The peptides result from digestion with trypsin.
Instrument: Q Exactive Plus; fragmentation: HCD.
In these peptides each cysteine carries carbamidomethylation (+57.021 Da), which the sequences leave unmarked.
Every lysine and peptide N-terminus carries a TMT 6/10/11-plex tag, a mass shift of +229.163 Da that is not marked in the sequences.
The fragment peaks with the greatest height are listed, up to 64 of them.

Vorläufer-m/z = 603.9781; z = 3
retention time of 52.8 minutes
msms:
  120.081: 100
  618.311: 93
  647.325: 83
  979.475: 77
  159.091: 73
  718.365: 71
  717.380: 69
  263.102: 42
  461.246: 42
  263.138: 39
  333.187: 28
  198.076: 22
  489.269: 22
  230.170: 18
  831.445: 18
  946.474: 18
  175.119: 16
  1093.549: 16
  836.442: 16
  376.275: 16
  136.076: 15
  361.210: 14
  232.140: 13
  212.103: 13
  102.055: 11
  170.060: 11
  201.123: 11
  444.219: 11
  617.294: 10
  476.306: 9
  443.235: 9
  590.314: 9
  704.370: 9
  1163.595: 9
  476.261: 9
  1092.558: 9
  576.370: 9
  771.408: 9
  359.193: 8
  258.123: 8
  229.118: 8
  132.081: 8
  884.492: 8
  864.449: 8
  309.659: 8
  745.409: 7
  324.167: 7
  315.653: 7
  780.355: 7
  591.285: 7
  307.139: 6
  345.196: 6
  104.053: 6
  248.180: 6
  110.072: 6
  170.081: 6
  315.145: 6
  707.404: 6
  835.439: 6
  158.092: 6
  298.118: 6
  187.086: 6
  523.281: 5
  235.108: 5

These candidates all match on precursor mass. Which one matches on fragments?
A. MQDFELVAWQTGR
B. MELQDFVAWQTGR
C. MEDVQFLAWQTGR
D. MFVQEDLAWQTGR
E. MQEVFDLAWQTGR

Answer: E
In terms of matched b and y ions, the counts are 11 for A, 10 for B, 12 for C, 14 for D and 18 for E.

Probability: 99%
Matched peaks: E immonium = 102.06, M immonium = 104.05, F immonium = 120.08, y1-17 = 158.09, W immonium = 159.09, y1 = 175.12, int. EV-28 = 201.12, int. EV = 229.12, whole tag = 230.17, y2 = 232.14, int. FD-28 = 235.11, int. AW = 258.12, int. FD = 263.10, int. WQ = 315.15, y5-17^2 = 315.65, y5^2 = 324.17, y3 = 333.19, b1 = 361.21, y4-18 = 443.24, y4-17 = 444.22, y4 = 461.25, b2 = 489.27, a3 = 590.31, b3 = 618.31, y5 = 647.33, b4 = 717.38, y6 = 718.37, y7 = 831.45, b5 = 864.45, y8 = 946.47, b6 = 979.48, b7 = 1092.56, y9 = 1093.55, b8 = 1163.60